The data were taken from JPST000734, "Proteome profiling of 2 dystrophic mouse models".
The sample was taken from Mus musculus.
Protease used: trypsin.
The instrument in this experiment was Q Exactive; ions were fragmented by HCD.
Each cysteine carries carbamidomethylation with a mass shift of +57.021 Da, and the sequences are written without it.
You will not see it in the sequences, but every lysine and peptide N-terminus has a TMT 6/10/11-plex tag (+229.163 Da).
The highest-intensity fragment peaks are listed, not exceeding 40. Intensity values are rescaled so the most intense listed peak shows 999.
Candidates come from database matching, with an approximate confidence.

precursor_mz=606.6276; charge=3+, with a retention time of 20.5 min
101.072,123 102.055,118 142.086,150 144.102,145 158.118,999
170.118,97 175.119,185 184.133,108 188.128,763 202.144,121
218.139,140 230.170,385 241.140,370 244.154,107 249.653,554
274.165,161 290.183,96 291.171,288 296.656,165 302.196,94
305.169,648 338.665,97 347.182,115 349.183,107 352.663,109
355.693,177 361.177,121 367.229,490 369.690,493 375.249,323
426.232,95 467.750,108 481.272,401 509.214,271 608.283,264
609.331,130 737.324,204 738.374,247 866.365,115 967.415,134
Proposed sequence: HNQELTEEVCSSR - 99%
Modified residues: only the fixed ones
Elemental formula: C70[13C]4H121N22[15N]O28S
Bonds covered: 11 of 12
Fragment matches:
101.072,123[Q immonium] 102.055,118[E immonium] 142.086,150[none] 144.102,145[none] 158.118,999[none]
170.118,97[none] 175.119,185[y1] 184.133,108[none] 188.128,763[none] 202.144,121[none]
218.139,140[none] 230.170,385[intact tag] 241.140,370[b2++] 244.154,107[none] 249.653,554[none]
274.165,161[none] 290.183,96[none] 291.171,288[none] 296.656,165[b3-NH3++] 302.196,94[none]
305.169,648[b3++] 338.665,97[none] 347.182,115[none] 349.183,107[y3] 352.663,109[none]
355.693,177[none] 361.177,121[b4-NH3++] 367.229,490[b1] 369.690,493[b4++] 375.249,323[none]
426.232,95[b5++] 467.750,108[b6-H2O++] 481.272,401[b2] 509.214,271[y4] 608.283,264[y5]
609.331,130[b3] 737.324,204[y6] 738.374,247[b4] 866.365,115[y7] 967.415,134[y8]